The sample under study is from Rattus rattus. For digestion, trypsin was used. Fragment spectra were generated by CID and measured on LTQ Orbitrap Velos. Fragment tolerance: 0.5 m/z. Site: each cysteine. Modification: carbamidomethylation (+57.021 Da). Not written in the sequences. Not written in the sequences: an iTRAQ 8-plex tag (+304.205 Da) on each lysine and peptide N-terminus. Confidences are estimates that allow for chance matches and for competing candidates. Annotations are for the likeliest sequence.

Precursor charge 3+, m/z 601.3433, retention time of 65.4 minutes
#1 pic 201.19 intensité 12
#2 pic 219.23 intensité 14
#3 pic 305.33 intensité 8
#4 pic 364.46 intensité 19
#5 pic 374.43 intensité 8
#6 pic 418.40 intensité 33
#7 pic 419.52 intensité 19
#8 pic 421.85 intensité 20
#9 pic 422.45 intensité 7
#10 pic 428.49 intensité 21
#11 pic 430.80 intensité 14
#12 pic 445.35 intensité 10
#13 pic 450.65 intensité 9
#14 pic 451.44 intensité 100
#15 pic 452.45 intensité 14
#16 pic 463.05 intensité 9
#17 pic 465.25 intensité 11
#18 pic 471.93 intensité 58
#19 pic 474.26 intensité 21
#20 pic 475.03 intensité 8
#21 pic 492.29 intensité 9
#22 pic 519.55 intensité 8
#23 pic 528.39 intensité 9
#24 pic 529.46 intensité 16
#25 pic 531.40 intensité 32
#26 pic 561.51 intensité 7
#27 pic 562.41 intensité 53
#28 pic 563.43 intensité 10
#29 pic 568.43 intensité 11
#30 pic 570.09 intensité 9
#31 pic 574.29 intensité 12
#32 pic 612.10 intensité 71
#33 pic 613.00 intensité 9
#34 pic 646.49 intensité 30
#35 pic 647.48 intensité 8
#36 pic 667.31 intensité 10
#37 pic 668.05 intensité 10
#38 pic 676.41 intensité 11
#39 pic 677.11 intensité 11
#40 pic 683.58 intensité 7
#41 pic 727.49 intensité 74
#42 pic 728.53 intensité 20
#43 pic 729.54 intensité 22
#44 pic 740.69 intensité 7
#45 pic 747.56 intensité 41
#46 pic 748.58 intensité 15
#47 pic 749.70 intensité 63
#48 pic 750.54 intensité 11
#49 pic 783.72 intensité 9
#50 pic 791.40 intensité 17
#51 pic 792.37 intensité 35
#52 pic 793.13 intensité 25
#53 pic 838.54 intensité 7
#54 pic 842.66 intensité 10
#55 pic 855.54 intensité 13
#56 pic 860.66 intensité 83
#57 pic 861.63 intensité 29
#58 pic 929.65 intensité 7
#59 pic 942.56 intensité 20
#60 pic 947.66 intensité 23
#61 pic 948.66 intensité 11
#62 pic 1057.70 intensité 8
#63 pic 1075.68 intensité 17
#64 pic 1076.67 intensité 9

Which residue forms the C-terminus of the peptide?
Lysine [K].

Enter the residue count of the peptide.
It contains 10 residues.

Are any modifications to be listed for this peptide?
Yes. The peptide carries the following: oxidation on M8.

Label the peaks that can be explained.
451.44 y1 | 727.49 y3 | 364.46 y3++ | 855.54 y4 | 428.49 y4++ | 942.56 y5 | 471.93 y5++ | 528.39 y6++ | 418.40 b1 | 531.40 b2 | 646.49 b3 | 747.56 b4 | 860.66 b5 | 430.80 b5++ | 947.66 b6 | 1075.68 b7 | 612.10 b8++ | 676.41 b9++ | 562.41 y2-H2O | 838.54 y4-NH3 | 519.55 y6-H2O++ | 729.54 b4-H2O | 842.66 b5-H2O | 421.85 b5-H2O++ | 929.65 b6-H2O | 1057.70 b7-H2O | 529.46 b7-H2O++ | 452.45 y1 isotope | 647.48 b3 isotope | 728.53 y3 isotope | 748.58 b4 isotope | 861.63 b5 isotope | 948.66 b6 isotope | 1076.67 b7 isotope

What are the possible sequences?
LLDTLSQM(ox)EK
Conf.: almost certain, 99%